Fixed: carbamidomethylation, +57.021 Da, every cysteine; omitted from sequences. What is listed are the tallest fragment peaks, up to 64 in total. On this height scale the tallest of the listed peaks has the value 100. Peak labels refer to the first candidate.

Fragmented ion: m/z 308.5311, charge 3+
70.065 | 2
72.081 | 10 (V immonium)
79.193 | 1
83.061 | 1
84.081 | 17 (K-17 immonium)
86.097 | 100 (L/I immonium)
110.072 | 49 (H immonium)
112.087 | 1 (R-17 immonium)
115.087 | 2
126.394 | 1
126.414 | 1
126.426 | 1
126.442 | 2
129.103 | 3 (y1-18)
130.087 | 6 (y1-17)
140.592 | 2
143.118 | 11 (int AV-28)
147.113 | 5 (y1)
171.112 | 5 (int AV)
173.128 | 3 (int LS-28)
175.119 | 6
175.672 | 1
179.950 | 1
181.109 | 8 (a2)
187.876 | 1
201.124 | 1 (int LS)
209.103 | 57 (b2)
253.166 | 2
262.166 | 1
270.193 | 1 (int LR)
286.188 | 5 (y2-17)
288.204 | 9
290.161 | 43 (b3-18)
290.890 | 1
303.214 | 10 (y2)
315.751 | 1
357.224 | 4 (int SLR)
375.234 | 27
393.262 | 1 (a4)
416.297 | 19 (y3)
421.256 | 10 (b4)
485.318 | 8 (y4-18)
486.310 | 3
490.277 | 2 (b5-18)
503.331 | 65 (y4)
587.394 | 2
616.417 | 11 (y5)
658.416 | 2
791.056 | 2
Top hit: HAVLSLRK
Est. probability: 99%
Modifications: none | Monoisotopic mass: 922.5712 Da | Backbone bonds with an ion: 6 of 7 | From protein: Uncharacterized protein (SMACR_05988, A0A8S8ZXA1) | Location: 129-136 | Species: Sordaria macrospora | Precursor neutral mass: 922.571 Da

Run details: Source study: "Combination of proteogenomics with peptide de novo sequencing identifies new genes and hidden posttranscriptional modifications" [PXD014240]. Sample species: Sordaria macrospora. Sample conditions: strain: R19027 (wild type); genotype: wild type; genome: PRJNA391581; material: mycelium; time: 7 days; medium: BMM liquid medium; method: trypsin digestion, pH 8. The protease used was trypsin.